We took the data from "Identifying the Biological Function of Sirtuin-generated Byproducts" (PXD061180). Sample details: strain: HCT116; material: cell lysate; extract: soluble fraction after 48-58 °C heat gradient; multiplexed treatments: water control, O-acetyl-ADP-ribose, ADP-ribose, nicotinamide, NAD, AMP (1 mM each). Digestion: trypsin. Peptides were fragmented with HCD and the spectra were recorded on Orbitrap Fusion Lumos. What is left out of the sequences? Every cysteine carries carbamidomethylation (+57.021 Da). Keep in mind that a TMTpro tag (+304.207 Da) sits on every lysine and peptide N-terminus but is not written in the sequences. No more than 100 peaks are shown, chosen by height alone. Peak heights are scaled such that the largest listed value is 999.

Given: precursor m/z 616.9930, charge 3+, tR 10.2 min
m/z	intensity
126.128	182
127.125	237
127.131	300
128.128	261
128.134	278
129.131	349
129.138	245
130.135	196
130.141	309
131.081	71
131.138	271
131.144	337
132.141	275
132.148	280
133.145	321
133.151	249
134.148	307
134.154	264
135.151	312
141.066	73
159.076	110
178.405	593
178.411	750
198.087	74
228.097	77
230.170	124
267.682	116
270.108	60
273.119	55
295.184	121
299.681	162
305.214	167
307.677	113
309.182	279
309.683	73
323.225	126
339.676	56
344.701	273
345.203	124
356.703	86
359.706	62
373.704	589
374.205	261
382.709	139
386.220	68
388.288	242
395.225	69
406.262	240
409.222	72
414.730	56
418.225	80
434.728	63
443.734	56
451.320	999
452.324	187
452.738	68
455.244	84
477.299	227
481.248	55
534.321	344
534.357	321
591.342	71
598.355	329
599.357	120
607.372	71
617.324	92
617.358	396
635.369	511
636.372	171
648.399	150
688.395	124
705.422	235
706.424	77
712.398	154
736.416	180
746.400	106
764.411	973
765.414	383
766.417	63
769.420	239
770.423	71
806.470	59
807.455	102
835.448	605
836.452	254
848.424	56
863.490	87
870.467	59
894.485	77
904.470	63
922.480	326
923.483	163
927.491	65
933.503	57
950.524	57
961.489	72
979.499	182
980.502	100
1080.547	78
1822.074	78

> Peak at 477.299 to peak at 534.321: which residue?
gap=57.022; residue=glycine (G); residue mass=57.021

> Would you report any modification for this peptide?
Yes, as follows: oxidation on M12.

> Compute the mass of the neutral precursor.
A neutral mass of 1847.957 Da follows from (m/z − 1.00728) × 3.

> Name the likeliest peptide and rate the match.
TAGTEASGTGNM(+15.99)K
Assignment confidence: firm, 99%

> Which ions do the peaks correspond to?
451.32  y1
764.41  b5
835.45  b6
635.37  b4
765.41  b5 isotope
129.13  reporter
534.32  b3
131.14  reporter
598.36  y2
922.48  b7
534.36  y2-CH4SO
133.15  reporter
135.15  reporter
130.14  reporter
134.15  reporter
127.13  reporter
132.15  reporter
128.13  reporter
132.14  reporter
131.14  reporter
134.15  reporter
128.13  reporter
836.45  b6 isotope
133.15  reporter
129.14  reporter
406.26  b1
769.42  y4
127.13  reporter
705.42  y4-CH4SO
477.30  b2
130.14  reporter
452.32  y1 isotope
126.13  reporter
979.50  b8
736.42  a5
636.37  b4 isotope
305.21  intact tag
923.48  b7 isotope
299.68  y2²⁺
712.40  y3
648.40  y3-CH4SO
599.36  y2 isotope
267.68  y2-CH4SO²⁺
159.08  GT internal
746.40  b5-H2O
807.46  a6
980.50  b8 isotope
863.49  y6-CH4SO
356.70  y3²⁺
455.24  y6-H2O²⁺
1080.55  b9
894.49  a7
706.42  y4-CH4SO isotope
141.07  GT-H2O internal
961.49  b8-H2O
131.08  GT-CO internal
770.42  y4 isotope
607.37  a4
927.49  y6
904.47  b7-H2O
766.42  b5 2nd isotope
806.47  y5-CH4SO
870.47  y5
950.52  y7-CH4SO
273.12  TGN internal

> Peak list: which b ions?
b1, b2, b3, b4, b5, b6, b7, b8 and b9.

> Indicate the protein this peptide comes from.
Glycogen phosphorylase, brain form (PYGB, P11216), residues 669 to 681; the same sequence is also encoded elsewhere (other genes: 3).

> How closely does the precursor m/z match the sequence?
The theoretical value, m/z 616.9921, yields a relative error of +1.5 ppm.

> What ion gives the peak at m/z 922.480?
Peak at m/z 922.480, assigned b7: the first 7 residues (TAGTEAS), charge 1+.